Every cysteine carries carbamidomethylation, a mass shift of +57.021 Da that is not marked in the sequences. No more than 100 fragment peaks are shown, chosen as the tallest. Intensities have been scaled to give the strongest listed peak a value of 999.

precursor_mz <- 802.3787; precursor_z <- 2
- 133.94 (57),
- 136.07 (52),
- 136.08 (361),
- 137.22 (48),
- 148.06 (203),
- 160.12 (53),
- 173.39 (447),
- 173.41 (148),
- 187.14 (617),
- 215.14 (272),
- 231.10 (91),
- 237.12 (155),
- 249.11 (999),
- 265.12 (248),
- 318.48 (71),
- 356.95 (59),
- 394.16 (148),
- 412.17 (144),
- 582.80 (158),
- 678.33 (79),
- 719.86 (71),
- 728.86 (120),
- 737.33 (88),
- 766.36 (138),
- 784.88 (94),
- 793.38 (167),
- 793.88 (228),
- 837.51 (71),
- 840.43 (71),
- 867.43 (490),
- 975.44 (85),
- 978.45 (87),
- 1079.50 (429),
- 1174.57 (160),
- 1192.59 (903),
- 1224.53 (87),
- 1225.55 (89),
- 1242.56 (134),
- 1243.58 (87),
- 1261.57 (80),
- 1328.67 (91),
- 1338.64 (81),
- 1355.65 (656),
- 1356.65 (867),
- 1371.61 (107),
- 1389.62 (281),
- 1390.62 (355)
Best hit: TIEDGIHTPDIYTE [high, 99%]
Molecular formula: C70H106N16O27
Theoretical neutral mass: 1602.7413 Da
Intensity explained: 81%
Bonds covered: 8 of 13
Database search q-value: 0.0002
From protein: Isocitrate dehydrogenase [NADP] (icd1, A0A0D8FWG7)
Protein positions: 310-323
Species: Ferrimicrobium acidiphilum
Peptide ends: one end was not made by the enzyme
Marked peaks:
- y1, 148.06
- y2, 249.11
- y3, 412.17
- y6, 737.33
- y8, 975.44
- y12, 1389.62
- b2, 215.14
- b7, 766.36
- b8, 867.43
- b10, 1079.50
- b11, 1192.59
- b12, 1355.65
- b12(2+), 678.33
- b13(2+), 728.86
- y2-18, 231.10
- y3-18, 394.16
- y11-18, 1242.56
- y12-18, 1371.61
- b11-18, 1174.57
- a2, 187.14
- precursor-18(2+), 793.38
- internal YT-28, 237.12
- internal YT, 265.12
- imm. Y, 136.08
- precursor-18(2+) isotope, 793.88
- b12 isotope, 1356.65
- y12 isotope, 1390.62

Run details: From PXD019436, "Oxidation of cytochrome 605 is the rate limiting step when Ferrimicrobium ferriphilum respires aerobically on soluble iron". The analysed material came from Ferrimicrobium acidiphilum DSM 19497. The sample: run type: fraction series; strain: DSM 19497; material: cells; fraction: basic reverse phase fraction 04. Proteolytic enzyme: trypsin. Acquired on Orbitrap Fusion with HCD.